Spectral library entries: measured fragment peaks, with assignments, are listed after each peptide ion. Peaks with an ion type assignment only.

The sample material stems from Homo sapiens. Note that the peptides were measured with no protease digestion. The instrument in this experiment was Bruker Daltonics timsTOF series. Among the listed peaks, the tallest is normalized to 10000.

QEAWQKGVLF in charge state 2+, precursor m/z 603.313
MZ:240.094 h:723 assignment:b2-H2O; MZ:258.103 h:781 assignment:b2; MZ:279.160 h:932 assignment:y2; MZ:398.266 h:1230 assignment:int. KGVL;
MZ:497.215 h:1106 assignment:b4-H2O; MZ:563.352 h:2425 assignment:y5; MZ:625.261 h:2557 assignment:b5-H2O; MZ:626.252 h:1174 assignment:b5-NH3;
MZ:643.283 h:1236 assignment:b5; MZ:674.378 h:887 assignment:y6-NH3; MZ:691.407 h:3066 assignment:y6; MZ:754.358 h:2123 assignment:b6-NH3;
MZ:771.369 h:1280 assignment:b6; MZ:810.372 h:984 assignment:b7-H2O; MZ:811.366 h:3289 assignment:b7-NH3; MZ:828.395 h:2095 assignment:b7;
MZ:877.485 h:3011 assignment:y7; MZ:909.463 h:4030 assignment:b8-H2O; MZ:910.439 h:10000 assignment:b8-NH3; MZ:927.459 h:4118 assignment:b8;
MZ:948.525 h:6052 assignment:y8; MZ:1023.527 h:3097 assignment:b9-NH3; MZ:1040.542 h:1422 assignment:b9; MZ:1077.569 h:817 assignment:y9;
MZ:1205.619 h:3912 assignment:precursor
Est. probability: 99%

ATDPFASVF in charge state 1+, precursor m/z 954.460
MZ:288.112 h:1098 assignment:b3; MZ:385.181 h:1790 assignment:b4; MZ:403.194 h:3298 assignment:int. PFAS; MZ:431.188 h:2764 assignment:int. DPFA;
MZ:502.258 h:5020 assignment:int. PFASV; MZ:514.226 h:1388 assignment:b5-H2O; MZ:532.242 h:5059 assignment:b5; MZ:552.266 h:2324 assignment:y5-H2O;
MZ:585.268 h:2864 assignment:b6-H2O; MZ:603.273 h:9048 assignment:b6; MZ:649.306 h:2050 assignment:y6-H2O; MZ:667.340 h:5938 assignment:y6;
MZ:672.292 h:5132 assignment:b7-H2O; MZ:690.306 h:10000 assignment:b7; MZ:761.388 h:3188 assignment:a8; MZ:771.361 h:8169 assignment:b8-H2O;
MZ:789.367 h:7866 assignment:b8; MZ:936.437 h:3728 assignment:precursor-H2O
Est. probability: 98%

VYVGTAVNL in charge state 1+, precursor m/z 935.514
MZ:235.139 h:535 assignment:a2; MZ:329.181 h:3103 assignment:int. VGTA; MZ:499.290 h:1416 assignment:y5-H2O; MZ:502.263 h:1667 assignment:b5-H2O;
MZ:520.273 h:1472 assignment:b5; MZ:556.300 h:1460 assignment:y6-H2O; MZ:563.311 h:4741 assignment:a6; MZ:573.298 h:9507 assignment:b6-H2O;
MZ:591.308 h:10000 assignment:b6; MZ:672.368 h:1113 assignment:b7-H2O; MZ:673.380 h:3760 assignment:y7; MZ:776.416 h:629 assignment:a8;
MZ:786.396 h:829 assignment:b8-H2O; MZ:804.415 h:1903 assignment:b8; MZ:918.495 h:710 assignment:precursor-NH3
Est. probability: 99%

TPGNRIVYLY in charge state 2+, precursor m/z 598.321
MZ:295.162 h:446 assignment:y2; MZ:369.710 h:796 assignment:b7++; MZ:442.736 h:260 assignment:b8-NH3++; MZ:526.265 h:530 assignment:b5;
MZ:538.301 h:347 assignment:int. PGNRI; MZ:589.817 h:271 assignment:precursor-NH3++; MZ:611.350 h:701 assignment:a6; MZ:637.378 h:2561 assignment:int. PGNRIV;
MZ:639.359 h:671 assignment:b6; MZ:710.427 h:1624 assignment:a7; MZ:738.417 h:5508 assignment:b7; MZ:826.472 h:243 assignment:y6;
MZ:873.486 h:721 assignment:a8; MZ:901.486 h:10000 assignment:b8; MZ:940.511 h:327 assignment:y7; MZ:986.567 h:834 assignment:a9;
MZ:997.540 h:2617 assignment:y8; MZ:1014.567 h:3608 assignment:b9; MZ:1094.594 h:1785 assignment:y9
Est. probability: 99%

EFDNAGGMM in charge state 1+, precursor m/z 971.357
MZ:281.098 h:562 assignment:y2; MZ:377.139 h:817 assignment:int. FDN; MZ:466.174 h:1166 assignment:y5; MZ:488.174 h:3787 assignment:b4-H2O;
MZ:506.181 h:2271 assignment:b4; MZ:549.226 h:944 assignment:a5; MZ:559.210 h:7271 assignment:b5-H2O; MZ:560.195 h:2209 assignment:b5-NH3;
MZ:577.220 h:7168 assignment:b5; MZ:580.210 h:1508 assignment:y6; MZ:616.225 h:627 assignment:b6-H2O; MZ:617.219 h:3481 assignment:b6-NH3;
MZ:634.245 h:818 assignment:b6; MZ:663.264 h:632 assignment:a7; MZ:673.252 h:2280 assignment:b7-H2O; MZ:674.238 h:10000 assignment:b7-NH3;
MZ:691.262 h:2307 assignment:b7; MZ:695.241 h:760 assignment:y7; MZ:805.277 h:3687 assignment:b8-NH3; MZ:822.303 h:2783 assignment:b8;
MZ:953.341 h:1315 assignment:precursor-H2O
Est. probability: 99%